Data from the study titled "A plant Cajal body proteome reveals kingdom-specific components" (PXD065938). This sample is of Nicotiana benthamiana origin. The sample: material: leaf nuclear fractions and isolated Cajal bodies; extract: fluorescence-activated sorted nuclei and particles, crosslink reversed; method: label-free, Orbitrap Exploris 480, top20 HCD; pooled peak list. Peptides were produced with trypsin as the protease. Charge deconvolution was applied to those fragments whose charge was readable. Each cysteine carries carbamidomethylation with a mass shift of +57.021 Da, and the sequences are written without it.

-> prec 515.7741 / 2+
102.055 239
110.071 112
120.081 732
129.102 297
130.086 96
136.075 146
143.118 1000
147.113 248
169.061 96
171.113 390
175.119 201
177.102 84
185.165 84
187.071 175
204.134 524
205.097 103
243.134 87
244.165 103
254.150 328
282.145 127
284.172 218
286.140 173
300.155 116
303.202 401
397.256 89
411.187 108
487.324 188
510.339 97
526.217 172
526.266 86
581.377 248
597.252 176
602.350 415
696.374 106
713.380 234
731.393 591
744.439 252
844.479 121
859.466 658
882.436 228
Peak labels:
147.113	y1
204.134	y2
303.202	y3
487.324	y5
244.165	y5²⁺
602.350	y6
731.393	y7
844.479	y8
187.071	b2
300.155	b3
129.102	y1-H2O
130.086	y1-NH3
713.380	y7-H2O
169.061	b2-H2O
282.145	b3-H2O
411.187	b4-H2O
526.217	b5-H2O
597.252	b6-H2O
102.055	a1
143.118	int GI-CO
171.113	int GI
243.134	int IE
Ranking:
  EGIEDAIVGK	confident, 99%
Chemical formula: C44H75N11O17 | Monoisotopic mass: 1029.5342 Da | Error: -0.6 ppm | Cleavages seen: 7 of 9 | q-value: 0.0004 | Observed mass: 1029.534 Da | Order taken from the database: E1-G2, A6-I7